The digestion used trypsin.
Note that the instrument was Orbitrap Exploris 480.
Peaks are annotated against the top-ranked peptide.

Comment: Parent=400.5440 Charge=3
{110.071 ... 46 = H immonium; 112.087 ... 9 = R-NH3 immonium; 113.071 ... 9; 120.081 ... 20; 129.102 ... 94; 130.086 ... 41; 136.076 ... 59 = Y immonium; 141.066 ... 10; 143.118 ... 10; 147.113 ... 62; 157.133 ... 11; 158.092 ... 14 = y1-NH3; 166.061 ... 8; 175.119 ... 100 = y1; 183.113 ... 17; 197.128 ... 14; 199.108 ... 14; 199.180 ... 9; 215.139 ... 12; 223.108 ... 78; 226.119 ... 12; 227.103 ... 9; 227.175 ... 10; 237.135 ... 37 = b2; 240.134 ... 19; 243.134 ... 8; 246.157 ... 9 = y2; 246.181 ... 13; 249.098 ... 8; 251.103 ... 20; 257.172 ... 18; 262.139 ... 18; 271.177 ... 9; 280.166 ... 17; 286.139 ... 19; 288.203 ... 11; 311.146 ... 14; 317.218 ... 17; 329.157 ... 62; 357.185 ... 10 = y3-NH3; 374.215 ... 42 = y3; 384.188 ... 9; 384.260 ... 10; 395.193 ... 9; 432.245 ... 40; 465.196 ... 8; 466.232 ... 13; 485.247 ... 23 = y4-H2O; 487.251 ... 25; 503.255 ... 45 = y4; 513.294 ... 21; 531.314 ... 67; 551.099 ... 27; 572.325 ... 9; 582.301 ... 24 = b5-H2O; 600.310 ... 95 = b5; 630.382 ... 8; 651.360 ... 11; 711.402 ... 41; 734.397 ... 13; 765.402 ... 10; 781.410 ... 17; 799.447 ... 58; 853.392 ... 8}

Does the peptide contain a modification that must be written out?
No reportable modification.

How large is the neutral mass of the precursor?
1198.610 Da, calculated as (m/z − 1.00728) × 3.

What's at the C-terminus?
Arginine (R).

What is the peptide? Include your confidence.
VHYLSPEQAR
ID confidence: 99%
Close rivals: nothing close

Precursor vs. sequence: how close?
The error is +0.6 ppm relative to the theoretical m/z of 400.5438.

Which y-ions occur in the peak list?
y1, y2, y3 and y4.

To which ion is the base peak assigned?
That peak, m/z 175.119, is y1: the last residue (R), charge 1+.